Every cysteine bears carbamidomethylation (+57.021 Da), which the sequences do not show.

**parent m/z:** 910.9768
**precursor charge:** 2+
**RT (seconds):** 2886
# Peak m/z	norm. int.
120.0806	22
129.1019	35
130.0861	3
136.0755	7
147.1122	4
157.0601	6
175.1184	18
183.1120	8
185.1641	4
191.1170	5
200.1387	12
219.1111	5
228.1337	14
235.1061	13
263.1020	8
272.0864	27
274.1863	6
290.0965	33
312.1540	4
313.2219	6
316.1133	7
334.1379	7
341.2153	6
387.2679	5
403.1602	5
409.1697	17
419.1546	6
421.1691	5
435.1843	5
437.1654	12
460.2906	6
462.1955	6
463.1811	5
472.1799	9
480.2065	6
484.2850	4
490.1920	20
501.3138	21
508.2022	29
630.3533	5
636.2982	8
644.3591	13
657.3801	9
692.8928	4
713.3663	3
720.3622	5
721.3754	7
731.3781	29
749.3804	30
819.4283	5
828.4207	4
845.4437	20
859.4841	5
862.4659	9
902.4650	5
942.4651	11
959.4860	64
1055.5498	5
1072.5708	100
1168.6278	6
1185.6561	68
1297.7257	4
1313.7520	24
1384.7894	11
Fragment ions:
175.12  y1 +R
274.19  y2 +V
387.27  y3 +L
501.31  y4 +N
630.35  y5 +E
845.44  y7 +NT
959.49  y8 +N
1072.57  y9 +I
1185.66  y10 +I
1313.75  y11 +K
657.38  y11^2
1384.79  y12 +A
692.89  y12^2
290.10  b3 +SSD
437.17  b4 +F
508.20  b5 +A
636.30  b6 +K
749.38  b7 +I
862.47  b8 +I
484.29  y4-NH3
828.42  y7-NH3
942.47  y8-NH3
1055.55  y9-NH3
1168.63  y10-NH3
157.06  b2-H2O
272.09  b3-H2O
419.15  b4-H2O
490.19  b5-H2O
731.38  b7-H2O
409.17  a4
480.21  a5
902.47  precursor-NH3^2
191.12  int(FA-CO)
200.14  int(AK)
219.11  int(FA)
228.13  int(IN)
235.11  int(DF-CO)
263.10  int(DF)
313.22  int(AKI)
334.14  int(DFA)
341.22  int(IIN)
421.17  int(SDFA)
460.29  int(FAKI)
120.08  imm(F)
Interpretation: SSDFAKIINNTENLVR, 99%
PTMs: none | Precursor error: -2.1 ppm | Backbone bonds with an ion: 12 of 15 | Observed mass: 1819.939 Da

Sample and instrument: Species of origin: Homo sapiens. Enzymatic digestion was performed using trypsin. Frag. method: HCD.